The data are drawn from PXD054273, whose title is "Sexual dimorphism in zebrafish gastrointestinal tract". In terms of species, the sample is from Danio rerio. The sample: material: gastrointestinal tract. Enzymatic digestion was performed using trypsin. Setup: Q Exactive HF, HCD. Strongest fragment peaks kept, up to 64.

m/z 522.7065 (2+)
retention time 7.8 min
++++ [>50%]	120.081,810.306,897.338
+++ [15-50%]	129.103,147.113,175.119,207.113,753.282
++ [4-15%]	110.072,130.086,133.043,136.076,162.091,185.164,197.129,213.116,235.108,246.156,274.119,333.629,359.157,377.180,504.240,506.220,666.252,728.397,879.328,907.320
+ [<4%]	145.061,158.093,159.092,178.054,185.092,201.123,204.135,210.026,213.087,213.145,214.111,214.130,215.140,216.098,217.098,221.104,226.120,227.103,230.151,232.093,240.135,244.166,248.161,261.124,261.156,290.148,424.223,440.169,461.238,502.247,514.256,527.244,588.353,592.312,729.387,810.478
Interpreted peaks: 175.119 y1; 290.148 y2; 377.180 y3; 506.220 y4; 666.252 y5; 333.629 y5^2; 753.282 y6; 810.306 y7; 897.338 y8; 235.108 b2; 158.093 y1-NH3; 879.328 y8-H2O; 440.169 y8-H2O^2; 217.098 b2-H2O; 274.119 b3-H2O; 207.113 a2; 145.061 SG internal; 232.093 SGS internal; 120.081 immonium F; 133.043 immonium C(cam)
Proposed peptide: FSGSC[Carbamidomethyl]ESDR, 99%
PTMs: carbamidomethylation on C5
Formula: C40H61N13O18S
Calculated monoisotopic mass: 1043.3978 Da
Precursor mass error: +0.6 ppm
Share of listed intensity explained: 64%
Backbone bonds with an ion: 8 of 8
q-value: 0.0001
Organism: Danio rerio
Neutral mass: 1043.398 Da